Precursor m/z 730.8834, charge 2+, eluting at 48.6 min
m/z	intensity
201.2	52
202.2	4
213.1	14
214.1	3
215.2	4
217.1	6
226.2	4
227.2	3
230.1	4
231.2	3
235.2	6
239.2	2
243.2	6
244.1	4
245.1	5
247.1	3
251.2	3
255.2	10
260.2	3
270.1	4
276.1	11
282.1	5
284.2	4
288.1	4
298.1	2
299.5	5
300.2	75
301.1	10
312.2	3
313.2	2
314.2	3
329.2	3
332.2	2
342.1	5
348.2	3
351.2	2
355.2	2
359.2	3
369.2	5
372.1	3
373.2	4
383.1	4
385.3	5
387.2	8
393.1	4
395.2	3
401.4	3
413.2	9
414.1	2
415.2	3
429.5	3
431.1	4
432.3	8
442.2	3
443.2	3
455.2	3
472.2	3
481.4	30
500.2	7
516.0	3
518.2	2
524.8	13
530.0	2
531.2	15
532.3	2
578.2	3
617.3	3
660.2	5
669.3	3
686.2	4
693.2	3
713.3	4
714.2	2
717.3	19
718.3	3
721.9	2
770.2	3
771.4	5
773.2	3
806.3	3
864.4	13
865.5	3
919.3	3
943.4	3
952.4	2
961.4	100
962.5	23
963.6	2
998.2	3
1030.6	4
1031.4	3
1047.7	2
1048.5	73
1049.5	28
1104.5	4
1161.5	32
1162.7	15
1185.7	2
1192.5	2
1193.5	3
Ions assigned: 201.2 -> b2 | 276.1 -> y2 | 282.1 -> b3-18 | 300.2 -> b3 | 385.3 -> a4 | 395.2 -> b4-18 | 413.2 -> b4 | 415.2 -> y3-17 | 432.3 -> y3 | 481.4 -> y8^2 | 500.2 -> b5 | 524.8 -> y9^2 | 531.2 -> y4 | 532.3 -> y4 13C | 717.3 -> y6 | 718.3 -> y6 13C | 864.4 -> y7 | 865.5 -> y7 13C | 943.4 -> y8-18 | 961.4 -> y8 | 962.5 -> y8 13C | 1030.6 -> y9-18 | 1048.5 -> y9 | 1049.5 -> y9 13C | 1161.5 -> y10 | 1162.7 -> y10 13C | 1185.7 -> b11
First choice: SIVISPFGEVRPC[Carbamidomethyl]
Certainty: 99%
Also possible: none
Mods: carbamidomethylation on C13; Formula: C65H105N17O19S; Theoretical neutral mass: 1459.7493 Da; Precursor error: +2.0 ppm; Matched intensity: 67%; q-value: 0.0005; Measured neutral mass: 1459.752 Da; Cleavage: one end was not made by the enzyme

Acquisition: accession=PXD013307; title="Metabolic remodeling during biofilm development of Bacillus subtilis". Species: Bacillus subtilis subsp. subtilis NCIB 3610 = ATCC 6051 = DSM 10. The sample: strain: NCIB 3610; material: pellicle biofilm cells; time: 32 h. Proteins were digested with trypsin. Acquired with HCD fragmentation. MS2 resolution: low (0.5 m/z tolerance).